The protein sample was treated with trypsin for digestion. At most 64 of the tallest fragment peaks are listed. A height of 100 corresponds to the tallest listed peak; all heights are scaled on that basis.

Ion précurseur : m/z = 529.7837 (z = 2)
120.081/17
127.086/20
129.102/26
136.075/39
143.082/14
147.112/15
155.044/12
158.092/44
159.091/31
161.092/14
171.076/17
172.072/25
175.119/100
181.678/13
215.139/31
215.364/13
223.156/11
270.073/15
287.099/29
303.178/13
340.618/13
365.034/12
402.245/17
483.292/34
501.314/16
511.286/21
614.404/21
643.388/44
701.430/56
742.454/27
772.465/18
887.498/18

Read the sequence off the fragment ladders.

With a charge of 2+, the precursor at m/z 529.7837 amounts to 1057.553 Da as a neutral molecule.

y ladder, starting at 19.018 for water plus a proton, read from the C-terminus:
y1 175.119: +156.101 = R
y2 303.178: +128.059 = Q
y3 402.245: +99.067 = V
y4 501.314: +99.069 = V
y5 614.404: +113.090 = L/I
y6 701.430: +87.026 = S
y7 772.465: +71.035 = A
y8 887.498: +115.033 = D
The gap from the last y ion to the whole peptide (MH+) is 171.06, which corresponds to a gap, perhaps G + N

Here is the b series, read from the N-terminus and starting from a proton (1.007):
b2 172.072: +171.065 = a gap, perhaps G + N
b3 287.099: +115.027 = D

Result: <171.065>DASLVVQR, incomplete where a mass is shown. I and L are not distinguished.

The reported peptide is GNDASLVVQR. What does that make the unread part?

171.065: GN, 171.064 by calculation
Total: 1057.552 Da calculated, 1057.553 Da from the precursor.

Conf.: 0.99
Ion assignments:
175.119,y1
303.178,y2
402.245,y3
501.314,y4
614.404,y5
701.430,y6
772.465,y7
887.498,y8
172.072,b2
287.099,b3
158.092,y1-NH3
155.044,b2-NH3
270.073,b3-NH3